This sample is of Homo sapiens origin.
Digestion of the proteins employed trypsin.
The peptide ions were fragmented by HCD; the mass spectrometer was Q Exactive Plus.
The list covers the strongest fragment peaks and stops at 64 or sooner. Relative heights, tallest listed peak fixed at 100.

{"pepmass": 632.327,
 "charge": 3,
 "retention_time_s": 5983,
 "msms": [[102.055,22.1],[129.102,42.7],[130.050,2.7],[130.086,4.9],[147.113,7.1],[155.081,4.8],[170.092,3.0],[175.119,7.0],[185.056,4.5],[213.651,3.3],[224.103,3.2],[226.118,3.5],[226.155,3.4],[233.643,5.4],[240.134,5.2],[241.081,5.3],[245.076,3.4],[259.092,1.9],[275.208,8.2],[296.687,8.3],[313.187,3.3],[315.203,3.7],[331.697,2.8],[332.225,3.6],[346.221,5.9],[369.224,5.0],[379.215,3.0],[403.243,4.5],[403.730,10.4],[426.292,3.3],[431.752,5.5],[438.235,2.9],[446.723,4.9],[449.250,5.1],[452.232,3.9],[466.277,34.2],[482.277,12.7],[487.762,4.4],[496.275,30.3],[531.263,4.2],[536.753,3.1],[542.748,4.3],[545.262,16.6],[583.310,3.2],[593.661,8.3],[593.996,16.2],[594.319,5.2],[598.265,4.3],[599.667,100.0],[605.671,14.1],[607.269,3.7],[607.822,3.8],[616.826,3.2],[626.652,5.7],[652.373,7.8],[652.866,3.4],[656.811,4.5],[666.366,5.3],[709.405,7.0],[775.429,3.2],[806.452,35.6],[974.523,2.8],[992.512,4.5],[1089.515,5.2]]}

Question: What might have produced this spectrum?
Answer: LRRPS(ph)VNGEPGSVPPPR (prob. 0.99)

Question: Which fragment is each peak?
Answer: 175.119 [y1], 369.224 [y3], 466.277 [y4], 233.643 [y4++], 652.373 [y6], 709.405 [y7], 806.452 [y8], 403.730 [y8++], 992.512 [y10], 426.292 [b3], 213.651 [b3++], 452.232 [b7++], 1089.515 [b9], 545.262 [b9++], 449.250 [y4-NH3], 487.762 [y10-H2O++], 594.319 [y12-H2O++], 296.687 [b5-H3PO4++], 346.221 [b6-H3PO4++], 403.243 [b7-H3PO4++], 431.752 [b8-H3PO4++], 496.275 [b9-H3PO4++], 536.753 [b9-NH3++], 616.826 [b12-H3PO4++], 656.811 [b12-H2O++], 666.366 [b13-H3PO4++], 599.667 [precursor-H3PO4+++], 626.652 [precursor-NH3+++], 155.081 [internal PG], 438.235 [internal PGSVP], 102.055 [E immonium]

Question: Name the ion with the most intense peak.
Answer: That peak, m/z 599.667, is precursor-H3PO4+++: the whole peptide after loss of phosphoric acid.

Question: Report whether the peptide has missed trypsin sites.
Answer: Yes: after R2 (1 in all).

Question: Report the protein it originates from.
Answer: EH domain-binding protein 1-like protein 1 (EHBP1L1, Q8N3D4), residues 1253 to 1269.

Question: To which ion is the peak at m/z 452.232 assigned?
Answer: Peak at m/z 452.232, assigned b7++: the first 7 residues (LRRPSVN), charge 2+.